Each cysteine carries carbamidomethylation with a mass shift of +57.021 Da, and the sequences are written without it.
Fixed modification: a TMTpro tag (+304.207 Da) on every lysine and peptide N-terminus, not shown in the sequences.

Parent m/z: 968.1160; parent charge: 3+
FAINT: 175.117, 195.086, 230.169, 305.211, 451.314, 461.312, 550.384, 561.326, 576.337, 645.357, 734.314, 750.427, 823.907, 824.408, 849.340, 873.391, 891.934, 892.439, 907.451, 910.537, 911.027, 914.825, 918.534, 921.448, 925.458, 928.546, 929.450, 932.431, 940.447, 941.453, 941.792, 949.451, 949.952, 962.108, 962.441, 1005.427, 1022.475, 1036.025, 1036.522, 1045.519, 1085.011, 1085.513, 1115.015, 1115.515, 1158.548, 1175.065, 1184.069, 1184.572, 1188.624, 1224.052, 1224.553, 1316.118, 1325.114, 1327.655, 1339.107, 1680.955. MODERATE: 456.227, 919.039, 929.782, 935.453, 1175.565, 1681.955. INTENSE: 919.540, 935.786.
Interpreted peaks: y1 +R (175.117) | y4 +HGS (456.227) | y6 +YD (734.314) | y7 +D (849.340) | y10 +PVL (1158.548) | y16^2 (891.934) | y17^2 +D (949.451) | b1 +R (461.312) | b2 +D (576.337) | b5 +S(ph)FD (1005.427) | b16^2 (1085.011) | b18^2 +YD (1224.052) | y17-18^2 (940.447) | y20-98^2 (1115.015) | b3-98 (645.357) | b5-98 (907.451) | b6-98 (1022.475) | b12-98^2 (823.907) | b16-98^2 (1036.025) | b18-98^2 (1175.065) | parent-98^3 (935.453) | parent-18^3 (962.108) | intact tag (305.211) | b12-98^2+i (824.408) | y16^2+i (892.439) | parent-98^3+i (935.786) | y17^2+i (949.952) | parent-18^3+i (962.441) | b16-98^2+i (1036.522) | b16^2+i (1085.513) | y20-98^2+i (1115.515) | b18-98^2+i (1175.565) | b18^2+i (1224.553)
Ranked matches:
  RDS(ph)FDDRGPSLNPVLDYDHGSR (confidence 98%)
Precursor error: -3.6 ppm
Intensity explained: 57%
Cleavages seen: 9 of 21
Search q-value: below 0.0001
Measured neutral mass: 2901.326 Da
Residues whose order the peaks leave open: S3-D5, R7-N12, P13-L15, Y17-D18, H19-S21

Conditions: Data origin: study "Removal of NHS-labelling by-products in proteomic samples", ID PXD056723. The study's record names Homo sapiens and Bos taurus. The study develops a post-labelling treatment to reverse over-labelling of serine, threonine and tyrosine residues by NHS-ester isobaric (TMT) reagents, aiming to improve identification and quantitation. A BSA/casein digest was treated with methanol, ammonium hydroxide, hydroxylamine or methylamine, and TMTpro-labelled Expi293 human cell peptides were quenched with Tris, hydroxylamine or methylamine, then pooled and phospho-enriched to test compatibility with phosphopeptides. Conditions of this sample: strain: Expi293; material: cell line tryptic peptides; treatment: pooled quench conditions; extract: phosphopeptide enriched (Zr IMAC); pooled channels: Tris, hydroxylamine, methylamine quench. Enzyme: trypsin. Fragmentation: HCD; instrument: Orbitrap Ascend.